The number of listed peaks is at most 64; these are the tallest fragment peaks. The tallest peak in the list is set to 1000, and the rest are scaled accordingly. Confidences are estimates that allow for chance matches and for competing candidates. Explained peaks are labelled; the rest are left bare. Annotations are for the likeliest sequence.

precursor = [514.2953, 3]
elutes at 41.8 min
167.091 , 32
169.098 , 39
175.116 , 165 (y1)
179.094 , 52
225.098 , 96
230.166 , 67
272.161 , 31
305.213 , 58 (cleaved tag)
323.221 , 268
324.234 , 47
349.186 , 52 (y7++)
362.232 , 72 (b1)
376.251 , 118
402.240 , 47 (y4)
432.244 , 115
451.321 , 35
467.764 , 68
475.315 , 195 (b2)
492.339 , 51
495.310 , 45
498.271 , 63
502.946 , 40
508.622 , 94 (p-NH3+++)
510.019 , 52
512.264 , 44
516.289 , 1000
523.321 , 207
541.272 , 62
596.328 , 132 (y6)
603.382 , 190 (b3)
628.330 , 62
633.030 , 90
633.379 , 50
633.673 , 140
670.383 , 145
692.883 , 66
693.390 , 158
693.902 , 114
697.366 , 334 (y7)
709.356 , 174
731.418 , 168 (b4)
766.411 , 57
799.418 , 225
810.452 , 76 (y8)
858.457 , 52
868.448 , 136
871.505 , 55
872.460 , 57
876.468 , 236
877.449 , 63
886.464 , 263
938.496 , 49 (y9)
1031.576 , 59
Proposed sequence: [TMTpro]-GLQQITGHGGLR
P(correct): 99%
Modified residues: a TMTpro tag on the N-terminus
Theoretical neutral mass: 1539.8806 Da
Precursor mass error: -10.7 ppm
Cleavages seen: 8 of 11
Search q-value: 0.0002
From protein: NADH dehydrogenase [ubiquinone] 1 alpha subcomplex subunit 12 (NDUFA12, Q9UI09)
Organism: Homo sapiens

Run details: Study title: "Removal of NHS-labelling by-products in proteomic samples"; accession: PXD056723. The study covers Homo sapiens and Bos taurus. Experimental condition: strain: Expi293; material: cell line tryptic peptides; treatment: Tris quench. The digesting enzyme was trypsin. Fragmentation by HCD; spectra measured on Orbitrap Ascend.